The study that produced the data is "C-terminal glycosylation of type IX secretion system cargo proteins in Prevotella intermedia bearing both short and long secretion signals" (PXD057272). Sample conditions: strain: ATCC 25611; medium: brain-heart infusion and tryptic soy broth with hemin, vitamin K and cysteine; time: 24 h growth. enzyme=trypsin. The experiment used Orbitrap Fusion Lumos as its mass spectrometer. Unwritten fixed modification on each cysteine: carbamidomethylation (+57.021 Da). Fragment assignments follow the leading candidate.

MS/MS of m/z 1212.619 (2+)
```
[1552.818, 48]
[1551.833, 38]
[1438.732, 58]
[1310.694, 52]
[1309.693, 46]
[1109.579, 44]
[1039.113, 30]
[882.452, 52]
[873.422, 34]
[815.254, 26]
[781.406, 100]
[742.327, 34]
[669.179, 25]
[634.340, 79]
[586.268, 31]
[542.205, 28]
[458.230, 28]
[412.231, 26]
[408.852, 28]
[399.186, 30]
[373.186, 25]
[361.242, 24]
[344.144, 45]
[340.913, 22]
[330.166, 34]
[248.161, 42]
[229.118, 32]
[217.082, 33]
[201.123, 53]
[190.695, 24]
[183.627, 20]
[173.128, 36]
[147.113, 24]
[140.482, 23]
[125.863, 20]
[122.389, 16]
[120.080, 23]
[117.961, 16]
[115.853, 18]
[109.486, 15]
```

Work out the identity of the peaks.
y1 +K = 147.113 | y2 +T = 248.161 | y3 +I = 361.242 | y6 +GTD = 634.340 | y7 +F = 781.406 | y8 +T = 882.452 | y10 +NL = 1109.579 | y12 +SL = 1309.693 | y13 +E = 1438.732 | y14 +L = 1551.833 | b2 +SL = 201.123 | b8 = 873.422 | b4-H2O = 399.186 | b7-H2O = 742.327 | a2 = 173.128 | SE internal = 217.082 | LD internal = 229.118 | LSE internal = 330.166 | LDD internal = 344.144 | Imm-F = 120.080 | y12 isotope = 1310.694

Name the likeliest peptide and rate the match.
SLSELDDLLESLNLTFGTDITK (confidence 0.98)

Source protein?
DNA-directed RNA polymerase subunit alpha (rpoA, A0A2G8I966), residues 305 to 326.

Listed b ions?
b2 and b8.

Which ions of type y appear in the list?
y1, y2, y3, y6, y7, y8, y10, y12, y13 and y14.